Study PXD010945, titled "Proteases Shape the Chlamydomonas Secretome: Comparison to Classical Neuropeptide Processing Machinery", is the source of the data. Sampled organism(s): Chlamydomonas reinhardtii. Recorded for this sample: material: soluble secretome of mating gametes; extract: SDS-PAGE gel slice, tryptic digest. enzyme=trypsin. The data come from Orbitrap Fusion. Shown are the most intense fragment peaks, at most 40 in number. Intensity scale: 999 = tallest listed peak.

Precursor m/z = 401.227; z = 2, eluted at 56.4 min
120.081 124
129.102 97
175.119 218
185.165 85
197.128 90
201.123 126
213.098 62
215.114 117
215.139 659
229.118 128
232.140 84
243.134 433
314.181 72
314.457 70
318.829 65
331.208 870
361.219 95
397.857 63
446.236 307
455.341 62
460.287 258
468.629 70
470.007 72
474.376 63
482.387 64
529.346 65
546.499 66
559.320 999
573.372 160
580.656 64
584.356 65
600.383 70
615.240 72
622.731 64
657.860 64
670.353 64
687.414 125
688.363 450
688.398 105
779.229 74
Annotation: 175.119 [y1 +R], 232.140 [y2 +G], 331.208 [y3 +V], 446.236 [y4 +D], 559.320 [y5 +L], 688.363 [y6 +E], 243.134 [b2 +LE], 215.114 [y2-NH3], 314.181 [y3-NH3], 670.353 [y6-H2O], 215.139 [a2]
Assignment: LELDVGR (0.99)
Theoretical neutral mass: 800.4392 Da
Share of listed intensity explained: 62%
Looks chimeric with: LDLVVSR [z=2] - 229.118 [b2], 361.219 [y3], 460.287 [y4], 573.372 [y5], 688.398 [y6]